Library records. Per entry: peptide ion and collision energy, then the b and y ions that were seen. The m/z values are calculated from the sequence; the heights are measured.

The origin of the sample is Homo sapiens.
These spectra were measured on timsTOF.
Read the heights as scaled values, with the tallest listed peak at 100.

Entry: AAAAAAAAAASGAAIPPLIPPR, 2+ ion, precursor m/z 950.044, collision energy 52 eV
285.156	50	b4
356.193	100	b5
369.224	69	y3
427.230	27	b6
482.309	56	y4
498.267	59	b7
569.304	57	b8
640.341	72	b9
692.445	8	y6
711.378	90	b10
789.498	71	y7
855.432	56	b12
902.582	49	y8
926.469	70	b13
973.619	61	y9
1044.656	49	y10
1101.678	37	y11
1110.590	42	b15
1259.747	53	y13
1330.784	30	y14

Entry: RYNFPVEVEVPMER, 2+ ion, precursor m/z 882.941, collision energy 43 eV
434.215	81	b3
532.255	97	y4
581.283	100	b4
631.323	95	y5
859.434	85	y7
988.477	95	y8
1087.545	66	y9
1134.558	75	b9
1184.598	47	y10
1331.666	44	y11

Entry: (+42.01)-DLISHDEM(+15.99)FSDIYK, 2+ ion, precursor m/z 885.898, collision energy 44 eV
310.176	23	y2
423.260	74	y3
625.319	100	y5
772.388	49	y6
852.373	88	b7
1048.466	27	y8
1146.477	30	b9
1348.536	31	b11
1461.620	24	b12

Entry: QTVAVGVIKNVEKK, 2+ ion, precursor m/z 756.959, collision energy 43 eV
400.219	53	b4
745.457	66	y6
858.541	61	y7
896.556	48	b9
1014.631	100	y9
1113.699	49	y10
1184.736	81	y11
1238.710	39	b12
1283.805	45	y12

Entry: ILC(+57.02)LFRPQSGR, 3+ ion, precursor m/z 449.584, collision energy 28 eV
319.172	8	y3
387.206	15	b3
402.233	7	b6(2+)
424.230	30	y7(2+)
480.772	53	y8(2+)
544.284	86	y5
560.788	100	y9(2+)
617.330	67	y10(2+)
647.359	16	b5
700.385	11	y6
847.453	2	y7
900.512	21	b7
960.537	17	y8

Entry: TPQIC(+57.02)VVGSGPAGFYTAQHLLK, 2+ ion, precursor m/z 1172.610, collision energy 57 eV
440.250	71	b4
510.340	64	y4
600.281	100	b5
638.398	30	y5
699.349	38	b6
798.418	66	b7
973.547	24	y8
1177.636	44	y10
1402.748	9	y13

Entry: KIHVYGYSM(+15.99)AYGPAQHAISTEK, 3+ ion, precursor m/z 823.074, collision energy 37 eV
379.245	46	b3
464.235	28	y4
478.314	31	b4
541.285	55	y10(2+)
548.268	53	b9(2+)
583.787	41	b10(2+)
641.377	38	b5
651.328	5	y12(2+)
665.318	100	b11(2+)
686.846	33	y13(2+)
693.829	27	b12(2+)
698.398	21	b6
785.415	22	y7
803.880	24	y15(2+)
885.412	32	y16(2+)
913.474	37	y8
945.951	36	b17(2+)
995.454	31	y18(2+)
1002.493	49	b18(2+)
1081.564	6	y10
1095.529	49	b9
1138.585	76	y11
1166.566	28	b10

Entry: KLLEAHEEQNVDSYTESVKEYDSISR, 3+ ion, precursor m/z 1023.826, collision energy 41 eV
462.267	87	y4
555.350	100	b5
577.294	69	y5
740.357	74	y6
821.452	44	b7
832.394	40	y14(2+)
869.400	52	y7
997.495	68	y8

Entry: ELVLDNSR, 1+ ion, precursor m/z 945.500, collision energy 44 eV
262.151	75	y2
342.202	100	b3
376.194	100	y3
570.313	51	b5
816.457	12	y7

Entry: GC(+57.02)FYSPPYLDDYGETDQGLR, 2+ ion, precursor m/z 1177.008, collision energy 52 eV
218.059	39	b2
365.128	44	b3
473.283	17	y4
528.191	39	b4
588.310	33	y5
615.223	38	b5
689.358	60	y6
712.276	27	b6
809.329	62	b7
818.400	39	y7
875.422	39	y8
972.392	58	b8
1038.485	100	y9
1153.512	38	y10

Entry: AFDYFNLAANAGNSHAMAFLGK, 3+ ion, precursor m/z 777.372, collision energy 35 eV
317.218	86	y3
334.140	91	b3
464.287	26	y4
497.203	87	b4
535.324	81	y5
538.271	27	y10(2+)
644.271	30	b5
659.322	59	y13(2+)
666.364	8	y6
694.841	61	y14(2+)
730.359	61	y15(2+)
758.314	72	b6
786.901	45	y16(2+)
843.923	74	y17(2+)
917.457	59	y18(2+)
961.492	60	y9
998.989	65	y19(2+)
1056.502	100	y20(2+)
1459.711	19	y15